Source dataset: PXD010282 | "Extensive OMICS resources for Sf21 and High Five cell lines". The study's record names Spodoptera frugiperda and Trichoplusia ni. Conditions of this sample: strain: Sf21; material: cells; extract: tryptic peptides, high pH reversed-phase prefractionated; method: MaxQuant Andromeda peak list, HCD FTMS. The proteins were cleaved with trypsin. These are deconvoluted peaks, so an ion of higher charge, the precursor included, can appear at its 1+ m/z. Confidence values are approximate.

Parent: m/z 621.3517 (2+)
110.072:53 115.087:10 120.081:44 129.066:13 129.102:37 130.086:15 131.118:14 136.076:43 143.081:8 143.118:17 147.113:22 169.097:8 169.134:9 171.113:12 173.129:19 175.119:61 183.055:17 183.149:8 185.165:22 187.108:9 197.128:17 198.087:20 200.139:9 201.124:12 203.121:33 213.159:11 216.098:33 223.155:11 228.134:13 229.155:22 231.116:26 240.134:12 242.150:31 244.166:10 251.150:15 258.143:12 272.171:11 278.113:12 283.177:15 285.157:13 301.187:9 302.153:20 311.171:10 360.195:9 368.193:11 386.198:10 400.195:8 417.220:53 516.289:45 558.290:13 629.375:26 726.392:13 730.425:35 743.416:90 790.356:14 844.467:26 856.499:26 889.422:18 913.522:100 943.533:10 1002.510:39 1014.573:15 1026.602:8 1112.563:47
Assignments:
y1: 175.119
y3: 360.195
y4: 417.220
y5: 516.289
y6: 629.375
y7: 743.416
y8: 856.499
y9: 913.522
y10: 1026.602
b2: 129.066
b3: 216.098
y4-NH3: 400.195
y7-NH3: 726.392
b3-H2O: 198.087
b4-H2O: 311.171
b5-H2O: 368.193
int(VGA): 228.134
int(GSL-H2O): 240.134
int(GSL): 258.143
int(GIN): 285.157
Top hit: AGSLGINLVGANR [0.99]
PTMs: none
Formula: C52H92N18O17
Calculated monoisotopic mass: 1240.6888 Da
Precursor mass error: +0.1 ppm
Explained intensity: 40%
Backbone bonds with an ion: 10 of 12
Precursor neutral mass: 1240.689 Da
Order not shown by the fragments: A1-G2, A11-N12